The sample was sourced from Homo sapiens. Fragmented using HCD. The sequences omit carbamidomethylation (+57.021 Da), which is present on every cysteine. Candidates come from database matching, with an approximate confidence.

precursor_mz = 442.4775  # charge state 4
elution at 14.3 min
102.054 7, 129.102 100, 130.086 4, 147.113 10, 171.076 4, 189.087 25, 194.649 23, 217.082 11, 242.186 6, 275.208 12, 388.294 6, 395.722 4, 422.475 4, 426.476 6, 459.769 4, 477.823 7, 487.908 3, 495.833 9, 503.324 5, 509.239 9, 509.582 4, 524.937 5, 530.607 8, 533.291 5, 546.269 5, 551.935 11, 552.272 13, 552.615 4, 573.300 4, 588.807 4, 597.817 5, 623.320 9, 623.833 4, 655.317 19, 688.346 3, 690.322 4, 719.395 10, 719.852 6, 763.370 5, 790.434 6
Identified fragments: 102.05 -> Imm-E; 129.10 -> y1-H2O; 130.09 -> y1-NH3; 147.11 -> y1; 194.65 -> y3 2+; 242.19 -> b2; 275.21 -> y2; 388.29 -> y3; 395.72 -> y7 2+; 426.48 -> precursor-CH4SO 4+; 459.77 -> y8 2+; 503.32 -> y4; 509.24 -> y13 3+; 533.29 -> y9 2+; 551.94 -> y14 3+; 552.27 -> y14 3+ iso1; 588.81 -> y10-H2O 2+; 597.82 -> y10 2+; 623.32 -> y11-CH4SO 2+; 655.32 -> y11 2+; 719.40 -> y6; 719.85 -> y12 2+; 763.37 -> y13 2+; 790.43 -> y7
First choice: LKSEDEM(+15.99)KASEDLKK (confidence 99%)
PTMs: oxidation on M7
Elemental formula: C73H127N19O29S
Calculated mass: 1765.8768 Da
Precursor mass error: +2.3 ppm
From protein: Myoglobin (MB, P02144)
Protein positions: 50-64
Organism: Homo sapiens
Order not shown by the fragments: S10-E11